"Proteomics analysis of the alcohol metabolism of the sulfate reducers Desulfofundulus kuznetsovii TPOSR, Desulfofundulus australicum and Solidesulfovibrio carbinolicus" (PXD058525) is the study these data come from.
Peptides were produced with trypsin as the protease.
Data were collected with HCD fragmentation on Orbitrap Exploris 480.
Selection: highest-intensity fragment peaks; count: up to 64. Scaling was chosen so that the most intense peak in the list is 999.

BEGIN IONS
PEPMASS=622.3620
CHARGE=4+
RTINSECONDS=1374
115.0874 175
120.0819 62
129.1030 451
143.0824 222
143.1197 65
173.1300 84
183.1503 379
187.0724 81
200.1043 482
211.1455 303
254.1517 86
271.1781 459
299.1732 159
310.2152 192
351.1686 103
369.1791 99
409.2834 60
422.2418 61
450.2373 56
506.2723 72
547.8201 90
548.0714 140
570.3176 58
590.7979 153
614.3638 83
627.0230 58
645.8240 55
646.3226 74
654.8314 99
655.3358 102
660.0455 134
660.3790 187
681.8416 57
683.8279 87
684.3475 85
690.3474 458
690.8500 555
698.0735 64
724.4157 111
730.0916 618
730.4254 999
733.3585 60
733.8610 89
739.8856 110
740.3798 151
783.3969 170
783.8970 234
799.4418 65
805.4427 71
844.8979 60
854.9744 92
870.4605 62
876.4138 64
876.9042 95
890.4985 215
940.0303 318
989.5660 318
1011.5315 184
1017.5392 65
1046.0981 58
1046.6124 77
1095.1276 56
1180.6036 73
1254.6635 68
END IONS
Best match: AAGVPIVVAVNKIDKPDANPDRVK
Assignment confidence: 99%
Precursor error: +6.9 ppm; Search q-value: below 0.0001; Protein match: Translation initiation factor IF-2 (infB, A0A4P6HNW6); Residues: 567-590
Fragment ions: 115.0874 a(2), 129.1030 y(1)-H2O, 143.0824 b(2), 200.1043 b(3), 254.1517 GVP internal, 271.1781 a(4), 299.1732 b(4), 310.2152 VPI internal, 409.2834 VPIV internal, 506.2723 y(9)²⁺, 570.3176 y(10)²⁺, 614.3638 y(5), 627.0230 y(17)³⁺, 660.0455 y(18)³⁺, 660.3790 y(18)³⁺ 13C, 730.0916 y(20)³⁺, 730.4254 y(20)³⁺ 13C, 799.4418 y(7), 805.4427 y(14)²⁺, 854.9744 y(15)²⁺, 890.4985 y(16)²⁺, 940.0303 y(17)²⁺, 989.5660 y(18)²⁺, 1011.5315 y(9), 1046.0981 y(19)²⁺, 1254.6635 y(11)